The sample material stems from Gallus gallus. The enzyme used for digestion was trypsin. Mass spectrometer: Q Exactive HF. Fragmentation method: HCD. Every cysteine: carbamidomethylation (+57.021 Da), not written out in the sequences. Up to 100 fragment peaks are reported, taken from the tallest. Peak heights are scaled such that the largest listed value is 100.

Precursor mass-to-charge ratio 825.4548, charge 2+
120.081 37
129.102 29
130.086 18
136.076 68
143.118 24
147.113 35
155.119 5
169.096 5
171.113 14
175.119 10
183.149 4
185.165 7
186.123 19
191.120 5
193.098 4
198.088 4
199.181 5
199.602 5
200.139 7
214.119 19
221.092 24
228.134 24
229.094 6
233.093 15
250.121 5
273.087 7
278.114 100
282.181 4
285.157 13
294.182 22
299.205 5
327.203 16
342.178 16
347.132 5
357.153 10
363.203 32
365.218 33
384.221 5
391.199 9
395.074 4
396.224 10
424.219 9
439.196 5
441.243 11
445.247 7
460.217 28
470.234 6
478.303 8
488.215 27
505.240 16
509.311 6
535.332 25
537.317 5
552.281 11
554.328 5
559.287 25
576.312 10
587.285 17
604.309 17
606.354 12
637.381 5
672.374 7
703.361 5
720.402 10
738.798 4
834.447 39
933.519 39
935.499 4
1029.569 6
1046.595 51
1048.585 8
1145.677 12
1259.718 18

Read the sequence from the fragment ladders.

The neutral mass is 1648.895 Da for the 2+ precursor at m/z 825.4548.

y series, read from the C-terminus, beginning at water plus a proton (19.018):
y1 147.113: +128.095 = K
y2 294.182: +147.069 = F
y3 365.218: +71.036 = A
y4 478.303: +113.085 = L/I
y5 535.332: +57.029 = G
y6 606.354: +71.022 = A
y7 720.402: +114.048 = N
y8 834.447: +114.045 = N
y9 933.519: +99.072 = V
y10 1046.595: +113.076 = L/I
y11 1145.677: +99.082 = V
y12 1259.718: +114.041 = N
From the last y ion up to MH+: 390.18 = unidentified residues

Here is the b series, read from the N-terminus and starting from a proton (1.007):
b2 221.092: +220.085 = a gap that fits G + Y (order open)
b3 278.114: +57.022 = G
b4 391.199: +113.085 = L/I
b5 505.240: +114.041 = N
b6 604.309: +99.069 = V

Sequence with mass gaps: [220.085 Da]GLNVLVNNAGLAFK. I and L are not distinguished.

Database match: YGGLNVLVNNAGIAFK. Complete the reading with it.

The gap of 220.085 is YG, calculated 220.085.
Whole peptide: calculated 1648.894 Da, measured 1648.895.

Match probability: 99%
Annotation:
120.081,F immonium
129.102,y1-H2O
130.086,y1-NH3
136.076,Y immonium
143.118,internal GL-CO
147.113,y1
171.113,internal GL
186.123,internal NV-CO
193.098,a2
200.139,internal LN-CO
214.119,internal NV
221.092,b2
228.134,internal LN
229.094,internal NN
250.121,a3
278.114,b3
285.157,internal GLN
294.182,y2
327.203,internal LNV
342.178,internal GGLN
357.153,internal NNAG
363.203,a4
365.218,y3
391.199,b4
441.243,internal LVNN
478.303,y4
488.215,b5-NH3
505.240,b5
535.332,y5
576.312,a6
587.285,b6-NH3
604.309,b6
606.354,y6
720.402,y7
834.447,y8
933.519,y9
1029.569,y10-NH3
1046.595,y10
1145.677,y11
1259.718,y12